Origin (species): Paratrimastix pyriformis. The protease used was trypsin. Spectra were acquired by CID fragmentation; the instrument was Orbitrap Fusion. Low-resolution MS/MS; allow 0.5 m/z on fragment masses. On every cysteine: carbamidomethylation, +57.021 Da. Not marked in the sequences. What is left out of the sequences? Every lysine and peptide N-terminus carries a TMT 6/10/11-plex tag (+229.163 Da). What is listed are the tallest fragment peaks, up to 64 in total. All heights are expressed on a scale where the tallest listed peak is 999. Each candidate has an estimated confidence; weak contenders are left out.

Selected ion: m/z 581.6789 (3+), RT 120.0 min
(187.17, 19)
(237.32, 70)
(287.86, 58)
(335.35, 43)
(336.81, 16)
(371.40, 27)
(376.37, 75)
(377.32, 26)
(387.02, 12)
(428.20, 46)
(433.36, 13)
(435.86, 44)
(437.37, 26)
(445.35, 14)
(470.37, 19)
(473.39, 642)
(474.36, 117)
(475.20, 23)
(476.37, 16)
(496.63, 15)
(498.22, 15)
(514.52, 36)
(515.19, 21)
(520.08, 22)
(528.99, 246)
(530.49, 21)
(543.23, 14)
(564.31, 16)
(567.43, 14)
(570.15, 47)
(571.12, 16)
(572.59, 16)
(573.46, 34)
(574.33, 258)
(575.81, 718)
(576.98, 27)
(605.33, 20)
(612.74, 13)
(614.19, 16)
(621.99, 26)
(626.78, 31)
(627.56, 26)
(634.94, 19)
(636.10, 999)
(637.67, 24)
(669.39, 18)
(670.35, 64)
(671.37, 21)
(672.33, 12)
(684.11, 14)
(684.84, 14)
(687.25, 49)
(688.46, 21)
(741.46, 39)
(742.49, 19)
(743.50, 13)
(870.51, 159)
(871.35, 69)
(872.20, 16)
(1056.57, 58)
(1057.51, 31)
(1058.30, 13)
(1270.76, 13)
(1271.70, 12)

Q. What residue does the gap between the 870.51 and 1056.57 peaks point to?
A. Taking the difference yields 186.06, in agreement with tryptophan (W), residue mass 186.08.

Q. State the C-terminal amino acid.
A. K = lysine.

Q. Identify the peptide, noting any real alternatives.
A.
- VGQGVAEWLTPK (secure, 99%)

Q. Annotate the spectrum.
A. 376.37 (y1), 473.39 (y2), 237.32 (y2^2), 574.33 (y3), 287.86 (y3^2), 437.37 (y5^2), 514.52 (b3), 741.46 (b6), 371.40 (b6^2), 870.51 (b7), 435.86 (b7^2), 1056.57 (b8), 528.99 (b8^2), 636.10 (b10^2), 575.81 (precursor-H2O^3), 377.32 (y1 13C), 474.36 (y2 13C), 742.49 (b6 13C), 871.35 (b7 13C), 1057.51 (b8 13C)

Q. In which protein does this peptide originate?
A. Nuak2 protein (PAPYR_6908, A0ABQ8UFK6), residues 436 to 447.

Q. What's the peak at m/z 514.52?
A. The peak at m/z 514.52 belongs to b3, i.e. the first 3 residues (VGQ), charge 1+.

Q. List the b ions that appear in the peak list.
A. b3, b6, b7, b8 and b10.